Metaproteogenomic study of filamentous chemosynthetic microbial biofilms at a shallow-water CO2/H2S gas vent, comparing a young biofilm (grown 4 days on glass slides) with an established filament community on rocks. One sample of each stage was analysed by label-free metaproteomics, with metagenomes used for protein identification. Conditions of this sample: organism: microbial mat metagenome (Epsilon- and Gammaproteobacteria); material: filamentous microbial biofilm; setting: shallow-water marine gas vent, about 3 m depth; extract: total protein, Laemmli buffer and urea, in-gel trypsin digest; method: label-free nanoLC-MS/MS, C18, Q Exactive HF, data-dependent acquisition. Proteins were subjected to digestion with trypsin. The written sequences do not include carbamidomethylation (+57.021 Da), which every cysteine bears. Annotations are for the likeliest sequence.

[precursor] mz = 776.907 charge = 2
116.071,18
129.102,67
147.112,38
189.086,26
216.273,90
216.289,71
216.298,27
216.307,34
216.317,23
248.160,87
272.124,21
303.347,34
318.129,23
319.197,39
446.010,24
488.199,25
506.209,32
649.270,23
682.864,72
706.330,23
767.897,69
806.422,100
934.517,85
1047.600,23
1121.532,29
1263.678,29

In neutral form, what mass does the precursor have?
1551.799 Da, i.e. (m/z − 1.00728) × 2.

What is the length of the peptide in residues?
Number of residues: 15.

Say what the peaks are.
147.112 → y1 +K
248.160 → y2 +T
319.197 → y3 +A
806.422 → y8
934.517 → y9 +K
1047.600 → y10 +L
1263.678 → y12 +TD
682.864 → y13 2+ +T
189.086 → b2 +ST
506.209 → b5 +TTD
1121.532 → b11
129.102 → y1-H2O
272.124 → b3-H2O
488.199 → b5-H2O
767.897 → precursor-H2O 2+
318.129 → internal TTD

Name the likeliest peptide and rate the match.
  STTTDLKDSATIATK 99%

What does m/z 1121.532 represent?
For m/z 1121.532, the assignment is b11: the first 11 residues (STTTDLKDSAT), charge 1+.

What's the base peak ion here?
The peak at m/z 806.422 is y8: the last 8 residues (DSATIATK), charge 1+.

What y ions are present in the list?
y1, y2, y3, y8, y9, y10, y12 and y13.

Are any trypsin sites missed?
The sequence shows 1: after K7.